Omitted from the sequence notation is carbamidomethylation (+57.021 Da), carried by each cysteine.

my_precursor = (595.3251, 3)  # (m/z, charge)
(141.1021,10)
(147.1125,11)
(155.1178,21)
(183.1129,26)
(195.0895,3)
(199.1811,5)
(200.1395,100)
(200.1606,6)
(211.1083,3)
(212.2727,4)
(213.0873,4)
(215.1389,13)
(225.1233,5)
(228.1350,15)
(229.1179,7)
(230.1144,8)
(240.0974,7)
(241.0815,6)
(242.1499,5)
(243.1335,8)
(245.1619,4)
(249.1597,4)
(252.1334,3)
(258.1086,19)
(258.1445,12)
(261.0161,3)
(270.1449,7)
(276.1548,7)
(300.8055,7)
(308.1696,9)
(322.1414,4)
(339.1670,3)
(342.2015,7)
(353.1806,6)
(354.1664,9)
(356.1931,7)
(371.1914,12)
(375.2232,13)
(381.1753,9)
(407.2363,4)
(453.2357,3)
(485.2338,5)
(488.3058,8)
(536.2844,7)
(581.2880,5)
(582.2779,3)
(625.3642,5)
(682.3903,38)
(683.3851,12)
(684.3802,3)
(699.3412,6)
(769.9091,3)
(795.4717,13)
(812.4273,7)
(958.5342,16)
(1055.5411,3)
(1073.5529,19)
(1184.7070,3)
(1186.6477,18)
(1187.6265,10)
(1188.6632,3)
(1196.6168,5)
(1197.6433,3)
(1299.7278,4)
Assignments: 147.11 = y1, 276.15 = y2, 375.22 = y3, 488.31 = y4, 625.36 = y5, 682.39 = y6, 795.47 = y7, 958.53 = y8, 1073.55 = y9, 1186.65 = y10, 1299.73 = y11, 228.14 = b2, 356.19 = b3, 485.23 = b4, 258.14 = y2-H2O, 1055.54 = y9-H2O, 769.91 = y13-H2O++, 211.11 = b2-NH3, 339.17 = b3-NH3, 581.29 = b5-NH3, 200.14 = a2, 215.14 = int(EI-CO), 225.12 = int(EI-H2O), 229.12 = int(LD), 230.11 = int(QE-CO), 240.10 = int(QE-H2O), 242.15 = int(LQ), 243.13 = int(EI), 258.11 = int(QE), 308.17 = int(IGH), 342.20 = int(ILD), 353.18 = int(LQE-H2O), 371.19 = int(LQE), 407.24 = int(GHIV)
Best hit: NLQEILDYIGHIVEK (0.99)
Explained intensity: 68%
Backbone bonds with an ion: 13 of 14
Measured neutral mass: 1782.953 Da

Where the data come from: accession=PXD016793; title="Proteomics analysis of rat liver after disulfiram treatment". Taxonomy: Rattus norvegicus. Digestion was done with trypsin. Spectra were acquired by HCD fragmentation; the instrument was Q Exactive.